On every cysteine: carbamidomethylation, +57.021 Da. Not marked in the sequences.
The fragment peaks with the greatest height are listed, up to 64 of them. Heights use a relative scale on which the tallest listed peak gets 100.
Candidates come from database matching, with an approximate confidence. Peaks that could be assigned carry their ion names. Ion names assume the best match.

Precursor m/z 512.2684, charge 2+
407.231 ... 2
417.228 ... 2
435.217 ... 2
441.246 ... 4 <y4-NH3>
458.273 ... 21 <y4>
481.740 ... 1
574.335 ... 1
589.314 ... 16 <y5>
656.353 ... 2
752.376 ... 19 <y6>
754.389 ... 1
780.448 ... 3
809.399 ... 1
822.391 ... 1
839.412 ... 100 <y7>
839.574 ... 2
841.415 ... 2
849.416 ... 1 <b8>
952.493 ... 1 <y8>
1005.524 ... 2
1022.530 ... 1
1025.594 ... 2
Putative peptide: AISYMPSVR (99%)
Modified residues: none
Formula: C45H74N12O13S
Monoisotopic mass: 1022.5219 Da
Precursor error: +0.3 ppm
Backbone bonds with an ion: 6 of 8
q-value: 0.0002
Measured neutral mass: 1022.522 Da
Cleavage: one end was not made by the enzyme
Order not fixed by the main ion series: P6-V8

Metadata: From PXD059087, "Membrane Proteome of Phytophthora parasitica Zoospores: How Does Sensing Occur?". Source organism: Phytophthora nicotianae. Sample conditions: material: zoospore flagella membrane fraction; time: zoospore stage; medium: V8 liquid medium, then 2% water agar for 7 days, zoospores released in water; extract: membrane-enriched (Mem-PER), SDS-PAGE gel band in-gel tryptic digest. Digestion: trypsin. Measurements were performed with timsTOF Pro as the instrument.